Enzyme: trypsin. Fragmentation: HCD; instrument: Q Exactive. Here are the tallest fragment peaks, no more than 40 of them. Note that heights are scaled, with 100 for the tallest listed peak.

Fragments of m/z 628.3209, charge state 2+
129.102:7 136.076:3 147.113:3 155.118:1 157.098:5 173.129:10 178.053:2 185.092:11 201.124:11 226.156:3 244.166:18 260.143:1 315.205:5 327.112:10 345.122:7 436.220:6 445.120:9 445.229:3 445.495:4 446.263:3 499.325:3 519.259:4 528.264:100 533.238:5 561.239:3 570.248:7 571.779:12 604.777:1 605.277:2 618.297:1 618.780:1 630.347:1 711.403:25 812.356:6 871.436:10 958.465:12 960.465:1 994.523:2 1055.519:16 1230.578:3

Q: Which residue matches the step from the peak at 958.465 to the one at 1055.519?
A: A residue mass of 97.053, that of proline (P), matches the observed gap of 97.054.

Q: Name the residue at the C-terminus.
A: It is lysine (K).

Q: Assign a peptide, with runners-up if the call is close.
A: LSPSC(+57.02)PDALAPK [99%]

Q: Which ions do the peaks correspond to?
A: 129.102 is y1-H2O+; 147.113 is y1+; 157.098 is int. SP-CO; 173.129 is a2+; 185.092 is int. SP; 201.124 is b2+; 226.156 is y2-H2O+; 244.166 is y2+; 315.205 is y3+; 327.112 is int. PSC(+57.02)-H2O; 345.122 is int. PSC(+57.02); 436.220 is y8++; 499.325 is y5+; 519.259 is y10-H2O++; 528.264 is y10++; 571.779 is y11++; 711.403 is y7+; 871.436 is y8+; 958.465 is y9+; 1055.519 is y10+